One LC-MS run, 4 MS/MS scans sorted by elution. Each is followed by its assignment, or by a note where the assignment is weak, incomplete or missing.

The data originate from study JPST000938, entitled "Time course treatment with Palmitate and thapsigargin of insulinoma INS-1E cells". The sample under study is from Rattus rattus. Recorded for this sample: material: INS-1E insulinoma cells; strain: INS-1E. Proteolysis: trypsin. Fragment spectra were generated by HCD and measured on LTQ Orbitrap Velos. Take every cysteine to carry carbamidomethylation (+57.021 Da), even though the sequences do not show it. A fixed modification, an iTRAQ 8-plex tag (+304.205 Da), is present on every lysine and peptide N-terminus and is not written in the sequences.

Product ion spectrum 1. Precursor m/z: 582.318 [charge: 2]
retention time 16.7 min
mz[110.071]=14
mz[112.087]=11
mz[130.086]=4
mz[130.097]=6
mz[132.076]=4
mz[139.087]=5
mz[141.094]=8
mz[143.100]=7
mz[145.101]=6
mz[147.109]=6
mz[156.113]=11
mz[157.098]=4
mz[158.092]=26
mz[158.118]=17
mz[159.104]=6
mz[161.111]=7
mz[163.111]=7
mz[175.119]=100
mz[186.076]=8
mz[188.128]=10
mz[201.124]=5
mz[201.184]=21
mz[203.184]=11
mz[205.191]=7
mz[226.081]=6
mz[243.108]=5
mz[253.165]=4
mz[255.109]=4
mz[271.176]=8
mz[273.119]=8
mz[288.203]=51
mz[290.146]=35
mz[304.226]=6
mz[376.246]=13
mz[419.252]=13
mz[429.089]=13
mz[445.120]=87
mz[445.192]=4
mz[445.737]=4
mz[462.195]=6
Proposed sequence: no peptide assigned

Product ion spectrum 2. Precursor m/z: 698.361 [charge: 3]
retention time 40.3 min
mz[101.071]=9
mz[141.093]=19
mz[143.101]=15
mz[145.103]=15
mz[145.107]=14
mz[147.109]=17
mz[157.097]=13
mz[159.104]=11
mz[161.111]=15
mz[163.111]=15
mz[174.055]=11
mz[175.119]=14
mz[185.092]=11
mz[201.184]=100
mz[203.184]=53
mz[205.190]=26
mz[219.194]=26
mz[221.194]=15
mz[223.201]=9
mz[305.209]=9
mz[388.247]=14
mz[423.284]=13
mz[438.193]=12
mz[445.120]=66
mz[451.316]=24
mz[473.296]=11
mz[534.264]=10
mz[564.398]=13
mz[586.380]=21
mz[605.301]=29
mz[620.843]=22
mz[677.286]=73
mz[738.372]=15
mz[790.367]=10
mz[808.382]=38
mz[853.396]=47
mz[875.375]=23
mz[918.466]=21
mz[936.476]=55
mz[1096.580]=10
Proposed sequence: unidentified

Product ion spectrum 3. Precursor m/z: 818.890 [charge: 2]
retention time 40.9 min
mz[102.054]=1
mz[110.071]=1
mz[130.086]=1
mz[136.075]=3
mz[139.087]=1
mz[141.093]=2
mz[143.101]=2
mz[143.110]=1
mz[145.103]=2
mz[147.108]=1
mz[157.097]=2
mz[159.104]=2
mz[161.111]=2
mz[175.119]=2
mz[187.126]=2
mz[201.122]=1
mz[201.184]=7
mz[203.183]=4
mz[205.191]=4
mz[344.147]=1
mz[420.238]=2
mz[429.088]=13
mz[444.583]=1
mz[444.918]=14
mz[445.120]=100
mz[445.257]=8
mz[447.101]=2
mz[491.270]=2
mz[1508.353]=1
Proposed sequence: unassigned

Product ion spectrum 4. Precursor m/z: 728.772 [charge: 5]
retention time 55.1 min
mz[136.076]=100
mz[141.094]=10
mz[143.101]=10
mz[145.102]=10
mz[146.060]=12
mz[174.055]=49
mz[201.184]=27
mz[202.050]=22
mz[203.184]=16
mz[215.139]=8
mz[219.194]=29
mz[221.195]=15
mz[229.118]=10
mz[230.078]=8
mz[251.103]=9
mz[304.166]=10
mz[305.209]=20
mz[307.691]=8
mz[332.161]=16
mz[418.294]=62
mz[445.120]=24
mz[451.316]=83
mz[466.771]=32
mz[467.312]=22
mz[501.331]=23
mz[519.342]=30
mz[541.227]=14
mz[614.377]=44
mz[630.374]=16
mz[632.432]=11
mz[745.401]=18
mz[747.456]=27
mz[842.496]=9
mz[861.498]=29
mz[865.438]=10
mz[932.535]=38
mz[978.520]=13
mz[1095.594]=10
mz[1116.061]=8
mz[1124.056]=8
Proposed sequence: unassigned